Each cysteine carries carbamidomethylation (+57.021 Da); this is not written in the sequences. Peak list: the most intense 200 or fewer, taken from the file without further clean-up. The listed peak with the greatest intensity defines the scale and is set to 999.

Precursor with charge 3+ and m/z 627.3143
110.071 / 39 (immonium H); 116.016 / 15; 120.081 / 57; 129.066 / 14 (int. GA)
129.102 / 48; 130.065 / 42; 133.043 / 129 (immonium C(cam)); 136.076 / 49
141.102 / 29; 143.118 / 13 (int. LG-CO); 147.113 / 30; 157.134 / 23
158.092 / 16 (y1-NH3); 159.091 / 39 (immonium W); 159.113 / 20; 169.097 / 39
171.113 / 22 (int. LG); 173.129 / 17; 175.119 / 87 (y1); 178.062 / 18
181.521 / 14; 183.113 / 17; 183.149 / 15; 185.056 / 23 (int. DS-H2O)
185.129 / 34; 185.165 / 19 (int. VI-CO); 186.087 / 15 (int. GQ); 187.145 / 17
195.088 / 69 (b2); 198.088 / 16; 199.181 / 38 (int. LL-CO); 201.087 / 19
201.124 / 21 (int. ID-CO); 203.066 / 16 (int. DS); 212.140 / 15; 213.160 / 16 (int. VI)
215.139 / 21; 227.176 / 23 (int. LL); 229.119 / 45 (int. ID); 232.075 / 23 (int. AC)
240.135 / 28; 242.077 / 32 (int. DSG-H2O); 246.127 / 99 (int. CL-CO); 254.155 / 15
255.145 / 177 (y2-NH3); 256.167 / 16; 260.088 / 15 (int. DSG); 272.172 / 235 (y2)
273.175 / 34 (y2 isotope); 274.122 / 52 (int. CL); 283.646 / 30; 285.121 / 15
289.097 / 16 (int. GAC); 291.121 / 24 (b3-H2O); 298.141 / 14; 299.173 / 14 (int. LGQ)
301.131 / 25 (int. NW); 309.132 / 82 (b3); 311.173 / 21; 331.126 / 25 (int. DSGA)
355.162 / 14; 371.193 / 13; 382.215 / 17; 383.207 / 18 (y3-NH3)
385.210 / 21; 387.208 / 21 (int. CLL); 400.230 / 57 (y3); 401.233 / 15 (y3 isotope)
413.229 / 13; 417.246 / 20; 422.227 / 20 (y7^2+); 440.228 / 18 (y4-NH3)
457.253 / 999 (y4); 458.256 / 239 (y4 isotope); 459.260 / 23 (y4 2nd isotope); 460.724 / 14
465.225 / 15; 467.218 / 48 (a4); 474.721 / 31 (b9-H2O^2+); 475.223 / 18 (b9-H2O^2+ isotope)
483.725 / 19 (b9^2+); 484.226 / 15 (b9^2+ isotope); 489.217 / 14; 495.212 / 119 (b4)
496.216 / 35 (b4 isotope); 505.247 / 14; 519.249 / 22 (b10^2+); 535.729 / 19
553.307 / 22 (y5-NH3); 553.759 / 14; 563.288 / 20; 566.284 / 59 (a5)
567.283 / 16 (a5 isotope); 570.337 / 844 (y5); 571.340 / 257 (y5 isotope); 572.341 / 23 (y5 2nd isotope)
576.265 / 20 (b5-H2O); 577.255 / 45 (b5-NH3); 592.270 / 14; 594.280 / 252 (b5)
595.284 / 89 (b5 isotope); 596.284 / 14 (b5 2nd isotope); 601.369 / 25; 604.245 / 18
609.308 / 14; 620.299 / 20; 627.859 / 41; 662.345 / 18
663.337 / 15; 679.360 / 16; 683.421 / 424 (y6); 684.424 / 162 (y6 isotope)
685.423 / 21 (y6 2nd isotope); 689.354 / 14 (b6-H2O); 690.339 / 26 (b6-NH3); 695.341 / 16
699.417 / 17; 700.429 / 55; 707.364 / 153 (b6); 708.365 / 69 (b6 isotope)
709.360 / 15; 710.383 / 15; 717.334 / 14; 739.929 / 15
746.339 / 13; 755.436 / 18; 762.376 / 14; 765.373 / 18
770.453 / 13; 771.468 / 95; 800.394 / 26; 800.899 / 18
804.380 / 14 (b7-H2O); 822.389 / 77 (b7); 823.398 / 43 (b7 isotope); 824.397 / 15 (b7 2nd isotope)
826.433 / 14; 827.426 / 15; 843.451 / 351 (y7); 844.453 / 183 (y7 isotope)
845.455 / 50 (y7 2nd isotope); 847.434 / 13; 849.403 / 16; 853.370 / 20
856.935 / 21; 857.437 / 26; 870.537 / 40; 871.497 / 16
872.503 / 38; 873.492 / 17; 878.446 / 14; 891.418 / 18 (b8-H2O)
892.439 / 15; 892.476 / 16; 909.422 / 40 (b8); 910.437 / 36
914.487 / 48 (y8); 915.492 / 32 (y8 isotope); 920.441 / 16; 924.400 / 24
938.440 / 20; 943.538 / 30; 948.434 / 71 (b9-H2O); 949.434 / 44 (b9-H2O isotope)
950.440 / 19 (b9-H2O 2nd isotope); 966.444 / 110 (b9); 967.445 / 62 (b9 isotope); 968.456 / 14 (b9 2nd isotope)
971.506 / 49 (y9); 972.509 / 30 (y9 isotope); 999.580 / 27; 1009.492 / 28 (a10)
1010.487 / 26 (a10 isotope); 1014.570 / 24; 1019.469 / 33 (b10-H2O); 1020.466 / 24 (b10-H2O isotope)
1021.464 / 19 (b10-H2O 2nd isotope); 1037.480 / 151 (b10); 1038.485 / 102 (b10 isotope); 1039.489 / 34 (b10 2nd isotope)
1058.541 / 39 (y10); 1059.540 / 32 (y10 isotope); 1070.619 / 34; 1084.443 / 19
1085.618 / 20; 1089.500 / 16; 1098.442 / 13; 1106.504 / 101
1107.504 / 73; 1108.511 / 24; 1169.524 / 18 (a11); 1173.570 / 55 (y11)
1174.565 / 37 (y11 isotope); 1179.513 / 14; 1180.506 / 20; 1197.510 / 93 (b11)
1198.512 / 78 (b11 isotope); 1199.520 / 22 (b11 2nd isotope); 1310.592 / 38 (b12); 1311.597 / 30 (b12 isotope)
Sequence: GHNWVIDSGACLLGQPR [high]
PTMs: only the fixed ones; Chemical formula: C81H126N26O24S; Calculated mass: 1878.9159 Da; Mass error: +2.7 ppm; Share of listed intensity explained: 78%; Cleavages seen: 15 of 16; Protein's organism: Toxoplasma gondii; Neutral mass: 1878.921 Da; Order not fixed by the main ion series: G1-H2

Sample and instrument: The material is from Toxoplasma gondii ME49. Conditions of this sample: strain: ME49; extract: in-gel tryptic digest. Digested with trypsin. Data were collected on Orbitrap Eclipse.